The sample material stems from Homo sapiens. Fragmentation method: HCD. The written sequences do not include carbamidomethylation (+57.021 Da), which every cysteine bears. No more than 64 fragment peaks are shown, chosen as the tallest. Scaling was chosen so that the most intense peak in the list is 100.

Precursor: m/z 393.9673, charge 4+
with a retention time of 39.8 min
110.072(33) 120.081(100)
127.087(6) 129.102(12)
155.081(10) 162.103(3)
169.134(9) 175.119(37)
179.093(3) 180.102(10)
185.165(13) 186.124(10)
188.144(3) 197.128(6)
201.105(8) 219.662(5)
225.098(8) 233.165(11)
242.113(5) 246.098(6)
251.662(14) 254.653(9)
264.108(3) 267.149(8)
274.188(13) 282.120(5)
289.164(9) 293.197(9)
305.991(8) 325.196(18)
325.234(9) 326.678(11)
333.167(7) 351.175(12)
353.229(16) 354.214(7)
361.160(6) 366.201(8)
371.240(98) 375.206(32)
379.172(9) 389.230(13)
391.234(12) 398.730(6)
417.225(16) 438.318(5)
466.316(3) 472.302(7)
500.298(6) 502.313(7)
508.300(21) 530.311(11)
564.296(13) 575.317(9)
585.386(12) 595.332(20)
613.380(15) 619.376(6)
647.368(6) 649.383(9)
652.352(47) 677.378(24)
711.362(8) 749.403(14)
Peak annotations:
- 175.119: y1
- 274.188: y2
- 371.240: y3
- 186.124: y3^2
- 508.300: y4
- 254.653: y4^2
- 595.332: y5
- 652.352: y6
- 326.678: y6^2
- 749.403: y7
- 375.206: y7^2
- 417.225: b3
- 530.311: b4
- 677.378: b5
- 353.229: y3-H2O
- 354.214: y3-NH3
- 289.164: y5-H2O^2
- 366.201: y7-H2O^2
- 389.230: a3
- 502.313: a4
- 649.383: a5
- 127.087: int. PG-CO
- 155.081: int. PG
- 169.134: int. PV-CO
- 197.128: int. PV
- 225.098: int. SH
- 242.113: int. PGS
- 264.108: int. GSH-H2O
- 282.120: int. GSH
- 379.172: int. PGSH
- 110.072: imm H
- 120.081: imm F
Peptide matches:
1) PYRIFFPGSHPVR, probability 99%
Error: +2.5 ppm; Intensity explained: 70%; Bond coverage: 10 of 12; Taxon: Homo sapiens; Order not shown by the fragments: P1-R3